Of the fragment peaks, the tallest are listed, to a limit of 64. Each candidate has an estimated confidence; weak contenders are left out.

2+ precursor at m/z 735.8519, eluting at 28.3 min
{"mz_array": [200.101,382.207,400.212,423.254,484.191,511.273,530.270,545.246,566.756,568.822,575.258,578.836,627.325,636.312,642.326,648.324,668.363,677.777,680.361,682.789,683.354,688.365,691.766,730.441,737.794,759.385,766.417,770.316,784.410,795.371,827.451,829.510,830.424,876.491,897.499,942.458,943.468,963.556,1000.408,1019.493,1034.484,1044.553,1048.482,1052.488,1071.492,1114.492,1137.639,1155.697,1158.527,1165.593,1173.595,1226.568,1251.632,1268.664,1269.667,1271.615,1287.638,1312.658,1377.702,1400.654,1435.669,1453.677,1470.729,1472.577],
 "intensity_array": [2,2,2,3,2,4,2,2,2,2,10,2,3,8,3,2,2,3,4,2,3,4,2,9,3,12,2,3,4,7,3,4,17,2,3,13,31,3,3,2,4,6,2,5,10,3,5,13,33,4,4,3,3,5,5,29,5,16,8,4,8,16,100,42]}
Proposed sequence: AQLSEFDEQLYK - 99%
Modifications: none | Explained intensity: 20% | Cleavages seen: 6 of 11 | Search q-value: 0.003 | Protein: serine--tRNA ligase (PDIGIT_LOCUS6371, A0A9W4XIY0) | Measured neutral mass: 1469.689 Da | Peptide ends: one end was not made by the enzyme
Fragment assignments: 1158.53 y9, 1271.62 y10, 942.46 y7, 1071.49 y8, 636.31 y10(2+), 680.36 y5, 423.25 y3, 200.10 b2, 382.21 b4-18, 400.21 b4

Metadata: Taxon: Periconia digitata. Enzyme: trypsin. Recorded on timsTOF Pro.